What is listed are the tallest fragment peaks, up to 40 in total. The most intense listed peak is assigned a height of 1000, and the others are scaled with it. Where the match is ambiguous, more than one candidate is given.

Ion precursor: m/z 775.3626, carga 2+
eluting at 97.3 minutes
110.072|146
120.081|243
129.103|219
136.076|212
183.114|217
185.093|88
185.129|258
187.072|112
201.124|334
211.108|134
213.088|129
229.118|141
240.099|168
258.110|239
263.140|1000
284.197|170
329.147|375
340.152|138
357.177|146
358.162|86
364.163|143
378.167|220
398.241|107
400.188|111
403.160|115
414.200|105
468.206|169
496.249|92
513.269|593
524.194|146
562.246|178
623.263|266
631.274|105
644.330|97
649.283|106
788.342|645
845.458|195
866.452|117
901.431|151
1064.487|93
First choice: EVEQYIPEHC[Carbamidomethyl]VF (near certain, 99%)
Modified residues: carbamidomethylation on C10; Formula: C70H100N16O22S; Monoisotopic mass: 1548.6919 Da; Precursor error: +12.1 ppm; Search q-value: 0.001; Protein match: Enoyl-CoA hydratase (NEMVEDRAFT_v1g195800, A7T5A3); Residues: 105-116; Observed mass: 1548.711 Da; Termini: one end was not made by the enzyme; Stretches of unproven order: E1-V2, P7-E8, H9-F12
Peak annotations: y6 = 788.342 | a2 = 201.124 | internal-PEHC[Carbamidomethyl]V = 623.263 | immonium F = 120.081 | immonium Y = 136.076 | y4 = 562.246 | b4-H2O = 468.206 | y7 = 901.431 | internal-PEHC[Carbamidomethyl] = 524.194 | immonium H = 110.072 | internal-VEQ = 357.177 | internal-PEH = 364.163 | b2 = 229.118 | b3-H2O = 340.152 | b2-H2O = 211.108 | b5 = 649.283 | b5-H2O = 631.274 | y8 = 1064.487 | b3 = 358.162

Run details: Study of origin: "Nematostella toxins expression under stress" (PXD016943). The sample was obtained from Nematostella vectensis. Recorded for this sample: material: whole polyps (3 females pooled); strain: North Carolina population; treatment: control (20 °C, normal conditions). Digested with trypsin. MS/MS on Q Exactive, fragmentation by HCD.